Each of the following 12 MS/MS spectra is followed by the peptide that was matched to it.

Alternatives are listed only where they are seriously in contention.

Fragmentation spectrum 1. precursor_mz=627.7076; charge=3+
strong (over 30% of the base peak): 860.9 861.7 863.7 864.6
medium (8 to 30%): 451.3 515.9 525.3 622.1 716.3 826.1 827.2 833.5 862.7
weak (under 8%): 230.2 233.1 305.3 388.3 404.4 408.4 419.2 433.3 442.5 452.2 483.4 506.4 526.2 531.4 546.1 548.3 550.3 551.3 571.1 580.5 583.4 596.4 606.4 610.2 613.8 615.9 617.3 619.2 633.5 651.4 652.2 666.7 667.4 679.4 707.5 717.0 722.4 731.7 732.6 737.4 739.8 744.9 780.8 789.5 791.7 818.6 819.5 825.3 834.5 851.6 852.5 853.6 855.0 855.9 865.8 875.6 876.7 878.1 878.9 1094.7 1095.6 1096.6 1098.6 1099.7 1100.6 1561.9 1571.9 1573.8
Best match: [TMTpro]-NMTAEFK[TMTpro]K[TMTpro]
Reliability: 90%
Competing matches: none found
Precursor mass error: -0.1 ppm
Neutral mass: 1880.101 Da
Order not fixed by the main ion series: A4-E5
Interpreted peaks: [(419.2, "b1"), (433.3, "y1-18"), (442.5, "y2^2+"), (451.3, "y1"), (452.2, "y1 M+1"), (515.9, "y3^2+"), (550.3, "b2"), (551.3, "b2 M+1"), (615.9, "y5^2+"), (622.1, "prec-18^3+"), (666.7, "y6^2+"), (716.3, "b7^2+"), (833.5, "b5-18"), (834.5, "b5-18 M+1"), (851.6, "b5")]

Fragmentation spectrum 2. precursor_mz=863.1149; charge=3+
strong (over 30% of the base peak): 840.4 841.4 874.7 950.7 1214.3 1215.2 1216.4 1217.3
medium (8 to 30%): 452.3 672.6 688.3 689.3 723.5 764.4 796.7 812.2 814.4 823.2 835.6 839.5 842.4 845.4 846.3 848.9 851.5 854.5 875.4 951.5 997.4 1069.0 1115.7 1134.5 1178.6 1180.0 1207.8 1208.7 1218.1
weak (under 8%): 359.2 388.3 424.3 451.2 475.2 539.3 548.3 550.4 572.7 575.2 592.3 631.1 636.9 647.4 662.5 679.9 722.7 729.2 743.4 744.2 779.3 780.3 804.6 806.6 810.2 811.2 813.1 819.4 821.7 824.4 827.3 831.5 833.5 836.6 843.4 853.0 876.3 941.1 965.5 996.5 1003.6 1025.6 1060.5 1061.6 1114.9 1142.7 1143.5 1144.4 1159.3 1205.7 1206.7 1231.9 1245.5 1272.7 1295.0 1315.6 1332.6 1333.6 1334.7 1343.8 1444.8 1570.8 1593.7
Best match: [TMTpro]-FSC[Methylthio]PPNFTAK[TMTpro]PPASESPR
Reliability: 99%
Competing matches: none found
Precursor mass error: +0.3 ppm
Neutral mass: 2586.323 Da
Order not fixed by the main ion series: P4-N6, P12-A13, S14-E15, S16-R18
Interpreted peaks: [(359.2, "y3"), (424.3, "a1"), (452.3, "b1"), (539.3, "b2"), (575.2, "y5"), (636.9, "y9^2+"), (672.6, "y10^2+"), (688.3, "b3"), (689.3, "b3 M+1"), (743.4, "y7"), (796.7, "y12^2+"), (840.4, "y8"), (841.4, "y8 M+1"), (854.5, "a5"), (874.7, "b10^2+"), (950.7, "y15^2+"), (996.5, "b6"), (1069.0, "y17^2+"), (1272.7, "y9"), (1315.6, "b9"), (1343.8, "y10"), (1444.8, "y11")]

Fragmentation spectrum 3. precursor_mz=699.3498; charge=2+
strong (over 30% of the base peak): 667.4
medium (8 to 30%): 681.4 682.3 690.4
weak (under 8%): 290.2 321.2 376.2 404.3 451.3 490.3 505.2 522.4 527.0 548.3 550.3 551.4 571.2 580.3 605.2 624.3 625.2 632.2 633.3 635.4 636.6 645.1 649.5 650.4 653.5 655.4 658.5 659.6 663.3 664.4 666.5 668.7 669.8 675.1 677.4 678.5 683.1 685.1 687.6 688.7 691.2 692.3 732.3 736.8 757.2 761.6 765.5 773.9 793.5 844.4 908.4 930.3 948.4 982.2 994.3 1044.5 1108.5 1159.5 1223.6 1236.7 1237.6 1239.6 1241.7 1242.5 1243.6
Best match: [TMTpro]-VM[Oxidation]LEDAEDR
Reliability: 90%
Competing matches: none found
Precursor mass error: +1.5 ppm
Neutral mass: 1396.685 Da
Order not fixed by the main ion series: V1-L3, E4-D5, A6-E7
Interpreted peaks: [(490.3, "y4"), (664.4, "b3"), (690.4, "prec-18^2+"), (908.4, "b5"), (1108.5, "b7"), (1223.6, "b8")]

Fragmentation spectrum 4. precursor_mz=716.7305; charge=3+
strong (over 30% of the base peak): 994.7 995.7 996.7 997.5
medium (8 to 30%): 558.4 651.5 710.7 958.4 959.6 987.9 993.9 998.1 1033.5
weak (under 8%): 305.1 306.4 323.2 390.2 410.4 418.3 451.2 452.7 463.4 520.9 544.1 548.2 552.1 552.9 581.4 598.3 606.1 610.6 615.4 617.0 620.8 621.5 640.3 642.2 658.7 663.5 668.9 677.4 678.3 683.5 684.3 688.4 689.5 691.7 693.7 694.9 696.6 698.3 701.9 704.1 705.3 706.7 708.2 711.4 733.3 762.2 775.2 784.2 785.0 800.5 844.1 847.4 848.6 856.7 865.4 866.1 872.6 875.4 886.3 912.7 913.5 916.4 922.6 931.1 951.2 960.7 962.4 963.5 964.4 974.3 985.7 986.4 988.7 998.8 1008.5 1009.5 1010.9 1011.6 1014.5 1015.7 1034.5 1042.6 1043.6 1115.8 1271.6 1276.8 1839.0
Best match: [TMTpro]-LYHEADK[TMTpro]TYMLR
Reliability: 99%
Competing matches: none found
Precursor mass error: +0.1 ppm
Neutral mass: 2147.170 Da
Order not fixed by the main ion series: H3-E4, A5-D6, T8-M10
Interpreted peaks: [(390.2, "a1"), (418.3, "b1"), (558.4, "y6^2+"), (581.4, "b2"), (651.5, "y8^2+"), (683.5, "y5"), (684.3, "y5 M+1"), (710.7, "prec-18^3+"), (847.4, "b4"), (848.6, "b4 M+1"), (931.1, "b10^2+"), (987.9, "b11^2+"), (1033.5, "b6"), (1034.5, "b6 M+1"), (1115.8, "y6")]

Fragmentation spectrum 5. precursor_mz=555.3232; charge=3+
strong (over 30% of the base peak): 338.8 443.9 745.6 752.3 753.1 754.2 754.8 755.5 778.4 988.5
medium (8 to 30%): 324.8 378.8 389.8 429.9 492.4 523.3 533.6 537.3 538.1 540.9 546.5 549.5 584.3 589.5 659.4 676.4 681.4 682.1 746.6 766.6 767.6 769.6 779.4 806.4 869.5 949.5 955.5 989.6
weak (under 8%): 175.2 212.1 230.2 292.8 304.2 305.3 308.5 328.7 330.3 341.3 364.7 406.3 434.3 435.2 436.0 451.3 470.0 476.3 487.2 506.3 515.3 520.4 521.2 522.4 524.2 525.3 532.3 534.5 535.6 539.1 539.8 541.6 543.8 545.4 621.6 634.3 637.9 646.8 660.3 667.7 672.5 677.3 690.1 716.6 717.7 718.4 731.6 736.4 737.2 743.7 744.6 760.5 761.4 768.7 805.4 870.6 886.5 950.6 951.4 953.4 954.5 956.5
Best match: [TMTpro]-TNRPLPPPPSQR
Reliability: 99%
Competing matches: none found
Precursor mass error: -0.8 ppm
Neutral mass: 1662.948 Da
Order not fixed by the main ion series: P4-L5, P9-Q11
Interpreted peaks: [(175.2, "y1"), (338.8, "b3^2+"), (389.8, "y7^2+"), (406.3, "b1"), (443.9, "b5^2+"), (487.2, "y4"), (492.4, "b6^2+ or a2"), (520.4, "b2"), (521.2, "b2 M+1"), (540.9, "b7^2+"), (549.5, "prec-18^3+"), (584.3, "y5"), (589.5, "b8^2+"), (659.4, "b3-17"), (660.3, "b3-17 M+1"), (676.4, "b3"), (677.3, "b3 M+1"), (681.4, "y6 or b10^2+"), (745.6, "b11^2+"), (778.4, "y7"), (779.4, "y7 M+1"), (869.5, "b5-17"), (870.6, "b5-17 M+1"), (886.5, "b5"), (988.5, "y9"), (989.6, "y9 M+1")]

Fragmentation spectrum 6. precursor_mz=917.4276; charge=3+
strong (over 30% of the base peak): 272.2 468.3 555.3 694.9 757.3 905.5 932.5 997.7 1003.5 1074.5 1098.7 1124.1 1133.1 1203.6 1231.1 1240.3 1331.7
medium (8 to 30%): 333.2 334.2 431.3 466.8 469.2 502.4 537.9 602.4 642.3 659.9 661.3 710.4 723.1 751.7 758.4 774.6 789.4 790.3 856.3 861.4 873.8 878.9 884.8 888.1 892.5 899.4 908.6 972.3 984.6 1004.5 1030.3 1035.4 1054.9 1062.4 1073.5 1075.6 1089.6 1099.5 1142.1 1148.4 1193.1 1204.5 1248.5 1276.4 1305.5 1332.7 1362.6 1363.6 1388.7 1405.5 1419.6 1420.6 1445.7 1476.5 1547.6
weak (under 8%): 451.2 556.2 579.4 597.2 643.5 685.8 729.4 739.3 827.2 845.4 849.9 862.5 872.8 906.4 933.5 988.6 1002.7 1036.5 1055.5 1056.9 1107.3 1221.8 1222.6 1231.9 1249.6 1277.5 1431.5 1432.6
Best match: [TMTpro]-NLEEAAAAEQGGGC[Methylthio]DQVDSSPVPR
Reliability: 99%
Competing matches: none found
Precursor mass error: +0.1 ppm
Neutral mass: 2749.261 Da
Order not fixed by the main ion series: N1-E3, P21-V22, P23-R24
Interpreted peaks: [(272.2, "y2"), (451.2, "y4-17"), (468.3, "y4"), (469.2, "y4 M+1"), (555.3, "y5"), (556.2, "y5 M+1"), (642.3, "y6"), (643.5, "y6 M+1"), (661.3, "b3"), (694.9, "b11^2+"), (710.4, "y14^2+"), (739.3, "y7-18"), (757.3, "y7"), (758.4, "y7 M+1"), (774.6, "y15^2+"), (790.3, "b4"), (856.3, "y8"), (861.4, "b5"), (862.5, "b5 M+1"), (932.5, "b6"), (933.5, "b6 M+1"), (984.6, "y9"), (988.6, "b17-18^2+"), (997.7, "b17^2+"), (1003.5, "b7"), (1004.5, "b7 M+1"), (1054.9, "b18^2+"), (1074.5, "b8"), (1075.6, "b8 M+1"), (1089.6, "b19-18^2+"), (1098.7, "b19^2+"), (1099.5, "y10"), (1133.1, "b20-18^2+"), (1142.1, "b20^2+"), (1203.6, "b9"), (1204.5, "b9 M+1"), (1231.1, "b22-18^2+"), (1240.3, "b22^2+"), (1248.5, "y11"), (1249.6, "y11 M+1"), (1305.5, "y12"), (1331.7, "b10"), (1332.7, "b10 M+1"), (1362.6, "y13"), (1363.6, "y13 M+1"), (1388.7, "b11"), (1419.6, "y14"), (1420.6, "y14 M+1"), (1445.7, "b12"), (1547.6, "y15")]

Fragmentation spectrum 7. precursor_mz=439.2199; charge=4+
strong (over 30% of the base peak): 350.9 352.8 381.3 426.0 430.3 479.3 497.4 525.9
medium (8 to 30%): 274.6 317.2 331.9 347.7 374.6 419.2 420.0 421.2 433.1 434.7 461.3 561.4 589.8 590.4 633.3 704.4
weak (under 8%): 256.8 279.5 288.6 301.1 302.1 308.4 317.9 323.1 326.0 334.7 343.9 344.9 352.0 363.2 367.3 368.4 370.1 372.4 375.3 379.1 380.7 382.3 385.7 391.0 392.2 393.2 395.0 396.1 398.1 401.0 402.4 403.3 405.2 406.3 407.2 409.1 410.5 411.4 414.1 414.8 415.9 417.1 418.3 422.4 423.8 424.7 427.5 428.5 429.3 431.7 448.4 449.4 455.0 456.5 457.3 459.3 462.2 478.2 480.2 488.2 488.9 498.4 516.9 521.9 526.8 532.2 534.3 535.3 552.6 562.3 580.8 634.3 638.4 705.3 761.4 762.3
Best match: [TMTpro]-SSPGAGPSDHHSASR
Reliability: 99%
Competing matches: none found
Precursor mass error: +2.3 ppm
Neutral mass: 1752.850 Da
Order not fixed by the main ion series: P7-D9, H10-R15
Interpreted peaks: [(317.2, "b4^2+"), (331.9, "y9^3+"), (347.7, "y6^2+"), (350.9, "y10^3+"), (352.8, "b5^2+"), (374.6, "y11^3+"), (392.2, "b1"), (420.0, "y4 or y13-18^3+"), (426.0, "y13^3+"), (434.7, "prec-18^4+"), (461.3, "b2-18"), (462.2, "b2-18 M+1"), (479.3, "b2"), (480.2, "b2 M+1"), (497.4, "y9^2+"), (525.9, "y10^2+"), (561.4, "y11^2+"), (589.8, "y12^2+"), (633.3, "b4"), (634.3, "b4 M+1"), (704.4, "b5"), (705.3, "b5 M+1"), (761.4, "b6"), (762.3, "b6 M+1")]

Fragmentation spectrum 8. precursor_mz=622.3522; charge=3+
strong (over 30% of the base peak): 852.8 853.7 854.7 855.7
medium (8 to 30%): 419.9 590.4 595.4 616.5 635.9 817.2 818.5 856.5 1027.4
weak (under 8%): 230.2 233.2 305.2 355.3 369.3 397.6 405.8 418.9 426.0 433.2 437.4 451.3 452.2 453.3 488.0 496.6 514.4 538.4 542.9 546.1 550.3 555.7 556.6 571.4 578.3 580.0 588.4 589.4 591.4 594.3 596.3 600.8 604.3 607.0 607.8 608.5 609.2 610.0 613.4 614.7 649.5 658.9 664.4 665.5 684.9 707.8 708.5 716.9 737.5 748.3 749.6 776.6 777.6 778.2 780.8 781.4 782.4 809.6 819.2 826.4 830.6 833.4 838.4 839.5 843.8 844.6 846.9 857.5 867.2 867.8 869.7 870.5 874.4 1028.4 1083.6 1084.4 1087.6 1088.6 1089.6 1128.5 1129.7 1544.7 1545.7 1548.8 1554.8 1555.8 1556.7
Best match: [TMTpro]-K[TMTpro]TPC[Methylthio]GEGSK[TMTpro]
Reliability: 90%
Competing matches: none found
Precursor mass error: -1.1 ppm
Neutral mass: 1864.035 Da
Order not fixed by the main ion series: P3-C4
Interpreted peaks: [(369.3, "b1^2+"), (419.9, "b2^2+"), (451.3, "y1"), (452.2, "y1 M+1"), (542.9, "b4^2+"), (571.4, "b5^2+"), (595.4, "y3"), (596.3, "y3 M+1"), (616.5, "prec-18^3+"), (635.9, "b6^2+"), (664.4, "b7^2+"), (781.4, "y5"), (782.4, "y5 M+1"), (838.4, "b2"), (839.5, "b2 M+1"), (1027.4, "y7"), (1028.4, "y7 M+1"), (1084.4, "b4"), (1128.5, "y8")]

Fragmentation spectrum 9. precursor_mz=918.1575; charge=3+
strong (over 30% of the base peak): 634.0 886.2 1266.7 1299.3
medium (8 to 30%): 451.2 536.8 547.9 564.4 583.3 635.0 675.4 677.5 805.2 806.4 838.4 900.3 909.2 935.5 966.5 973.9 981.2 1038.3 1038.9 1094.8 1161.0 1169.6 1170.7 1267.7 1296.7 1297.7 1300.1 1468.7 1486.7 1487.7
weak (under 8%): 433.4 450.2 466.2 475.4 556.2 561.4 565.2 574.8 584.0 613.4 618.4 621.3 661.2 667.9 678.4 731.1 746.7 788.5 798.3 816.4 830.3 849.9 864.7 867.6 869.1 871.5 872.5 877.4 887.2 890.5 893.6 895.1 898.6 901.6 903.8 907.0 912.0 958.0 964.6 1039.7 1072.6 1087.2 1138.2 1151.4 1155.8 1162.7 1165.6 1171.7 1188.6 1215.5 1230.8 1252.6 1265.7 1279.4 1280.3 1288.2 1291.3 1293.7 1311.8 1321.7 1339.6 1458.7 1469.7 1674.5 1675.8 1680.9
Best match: [TMTpro]-QQNYQQASSFPPHEELLK[TMTpro]
Reliability: 99%
Competing matches: none found
Precursor mass error: +1.1 ppm
Neutral mass: 2751.451 Da
Order not fixed by the main ion series: Q6-A7
Interpreted peaks: [(451.2, "y1"), (536.8, "y6^2+"), (561.4, "b2"), (564.4, "y2"), (583.3, "b7^2+"), (634.0, "y8^2+"), (675.4, "b3"), (677.5, "y3"), (678.4, "y3 M+1"), (788.5, "y4-18"), (838.4, "b4"), (935.5, "y5"), (958.0, "y14^2+"), (966.5, "b5"), (973.9, "b14^2+"), (1038.3, "b15^2+"), (1072.6, "y6"), (1161.0, "y17^2+"), (1165.6, "b7"), (1169.6, "y7"), (1252.6, "b8"), (1266.7, "y8"), (1267.7, "y8 M+1"), (1321.7, "b9-18"), (1339.6, "b9"), (1468.7, "b10-18"), (1486.7, "b10"), (1487.7, "b10 M+1"), (1680.9, "b12")]

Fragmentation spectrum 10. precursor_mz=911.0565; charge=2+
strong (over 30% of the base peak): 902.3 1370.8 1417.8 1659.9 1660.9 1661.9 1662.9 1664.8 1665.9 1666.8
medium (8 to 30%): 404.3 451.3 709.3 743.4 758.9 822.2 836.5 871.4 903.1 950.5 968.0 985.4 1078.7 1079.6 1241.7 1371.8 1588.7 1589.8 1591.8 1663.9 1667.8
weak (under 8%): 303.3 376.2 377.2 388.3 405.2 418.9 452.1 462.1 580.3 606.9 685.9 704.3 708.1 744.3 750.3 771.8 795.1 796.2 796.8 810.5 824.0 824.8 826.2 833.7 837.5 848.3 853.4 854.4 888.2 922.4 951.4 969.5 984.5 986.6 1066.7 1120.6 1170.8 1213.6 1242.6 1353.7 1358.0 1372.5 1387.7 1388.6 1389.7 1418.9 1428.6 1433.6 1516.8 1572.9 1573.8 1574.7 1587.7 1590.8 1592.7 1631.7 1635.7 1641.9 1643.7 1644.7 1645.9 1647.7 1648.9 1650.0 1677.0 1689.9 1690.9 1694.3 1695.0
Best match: [TMTpro]-VK[TMTpro]NQYEK[TMTpro]
Reliability: 99%
Competing matches: none found
Precursor mass error: +0.4 ppm
Neutral mass: 1820.098 Da
Order not fixed by the main ion series: none
Interpreted peaks: [(376.2, "a1"), (404.3, "b1"), (405.2, "b1 M+1"), (451.3, "y1"), (452.1, "y1 M+1"), (580.3, "y2"), (709.3, "y6^2+"), (743.4, "y3"), (744.3, "y3 M+1"), (836.5, "b2"), (837.5, "b2 M+1"), (853.4, "y4-18"), (854.4, "y4-17"), (871.4, "y4"), (902.3, "prec-18^2+"), (950.5, "b3"), (951.4, "b3 M+1"), (985.4, "y5"), (1078.7, "b4"), (1079.6, "b4 M+1"), (1241.7, "b5"), (1242.6, "b5 M+1"), (1353.7, "b6-17"), (1370.8, "b6"), (1371.8, "b6 M+1"), (1417.8, "y6"), (1418.9, "y6 M+1")]

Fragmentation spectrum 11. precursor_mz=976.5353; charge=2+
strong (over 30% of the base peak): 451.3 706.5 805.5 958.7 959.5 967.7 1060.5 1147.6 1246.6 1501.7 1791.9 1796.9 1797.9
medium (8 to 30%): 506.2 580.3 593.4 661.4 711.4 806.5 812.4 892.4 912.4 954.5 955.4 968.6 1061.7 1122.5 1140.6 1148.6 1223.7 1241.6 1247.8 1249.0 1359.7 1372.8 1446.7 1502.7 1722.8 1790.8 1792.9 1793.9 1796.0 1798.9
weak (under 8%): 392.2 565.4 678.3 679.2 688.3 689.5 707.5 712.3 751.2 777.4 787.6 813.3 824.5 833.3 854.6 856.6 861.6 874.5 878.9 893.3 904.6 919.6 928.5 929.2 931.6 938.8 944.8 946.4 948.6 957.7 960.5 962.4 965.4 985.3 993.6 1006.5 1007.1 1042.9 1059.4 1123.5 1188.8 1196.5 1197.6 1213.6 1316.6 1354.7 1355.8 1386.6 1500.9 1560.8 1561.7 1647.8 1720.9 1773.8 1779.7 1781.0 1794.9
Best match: [TMTpro]-SNSLVSTFTMEK[TMTpro]
Reliability: 99%
Competing matches: none found
Precursor mass error: -1.1 ppm
Neutral mass: 1951.056 Da
Order not fixed by the main ion series: none
Interpreted peaks: [(392.2, "b1"), (451.3, "y1"), (506.2, "b2"), (580.3, "y2"), (593.4, "b3"), (678.3, "a4"), (688.3, "b4-18"), (706.5, "b4"), (707.5, "b4 M+1"), (711.4, "y3"), (712.3, "y3 M+1"), (777.4, "a5"), (805.5, "b5"), (806.5, "b5 M+1"), (812.4, "y4"), (813.3, "y4 M+1"), (874.5, "b6-18"), (892.4, "b6"), (893.3, "b6 M+1"), (959.5, "y5"), (960.5, "y5 M+1"), (967.7, "prec-18^2+"), (993.6, "b7"), (1060.5, "y6"), (1122.5, "b8-18"), (1140.6, "b8"), (1147.6, "y7"), (1148.6, "y7 M+1"), (1213.6, "a9"), (1223.7, "b9-18"), (1241.6, "b9"), (1246.6, "y8"), (1354.7, "b10-18"), (1359.7, "y9"), (1372.8, "b10"), (1446.7, "y10"), (1501.7, "b11"), (1502.7, "b11 M+1"), (1560.8, "y11"), (1561.7, "y11 M+1")]

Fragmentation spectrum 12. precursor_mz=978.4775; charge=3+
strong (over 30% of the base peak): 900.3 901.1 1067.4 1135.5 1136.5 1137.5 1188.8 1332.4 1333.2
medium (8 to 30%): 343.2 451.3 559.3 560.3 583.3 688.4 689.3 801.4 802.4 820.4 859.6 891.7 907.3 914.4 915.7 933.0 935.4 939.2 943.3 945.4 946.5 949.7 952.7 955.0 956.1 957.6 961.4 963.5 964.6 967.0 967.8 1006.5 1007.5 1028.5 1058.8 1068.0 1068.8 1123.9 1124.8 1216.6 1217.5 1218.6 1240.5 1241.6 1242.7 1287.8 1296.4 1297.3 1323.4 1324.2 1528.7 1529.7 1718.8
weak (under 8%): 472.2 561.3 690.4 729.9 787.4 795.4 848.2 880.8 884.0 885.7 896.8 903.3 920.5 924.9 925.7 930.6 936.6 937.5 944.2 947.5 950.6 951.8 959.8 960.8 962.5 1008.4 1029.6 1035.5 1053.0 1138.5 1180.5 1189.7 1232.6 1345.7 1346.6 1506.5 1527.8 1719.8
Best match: [TMTpro]-LDSEADAEPQDLESTNLLESEAPR
Reliability: 99%
Competing matches: none found
Precursor mass error: -0.1 ppm
Neutral mass: 2932.411 Da
Order not fixed by the main ion series: L1-A5, S14-T15, A22-R24
Interpreted peaks: [(343.2, "y3"), (472.2, "y4"), (559.3, "y5"), (560.3, "y5 M+1"), (688.4, "y6"), (729.9, "y13^2+"), (787.4, "y14^2+"), (801.4, "y7"), (820.4, "b5"), (859.6, "b13^2+"), (900.3, "y16^2+"), (914.4, "y8"), (935.4, "b6"), (936.6, "b6 M+1"), (964.6, "y17^2+"), (1006.5, "b7"), (1007.5, "b7 M+1"), (1028.5, "y9"), (1029.6, "y9 M+1"), (1067.4, "b17^2+"), (1135.5, "b8"), (1136.5, "b8 M+1"), (1216.6, "y11"), (1232.6, "b9"), (1296.4, "b21^2+"), (1345.7, "y12")]

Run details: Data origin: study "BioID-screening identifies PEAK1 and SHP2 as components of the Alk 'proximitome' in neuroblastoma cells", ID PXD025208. Taxonomy: Homo sapiens. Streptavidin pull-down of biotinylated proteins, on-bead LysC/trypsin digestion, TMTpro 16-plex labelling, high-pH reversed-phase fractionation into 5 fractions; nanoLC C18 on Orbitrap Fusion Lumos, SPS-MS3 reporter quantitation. Sample conditions: strain: neuroblastoma cell line expressing inducible ALK-BirA*; material: cells; extract: streptavidin pull-down of biotinylated proteins. Enzymatic digestion was performed using trypsin. Spectra were recorded on Orbitrap Fusion Lumos using CID fragmentation. Fragments were measured at unit resolution, so match them within 0.5 m/z.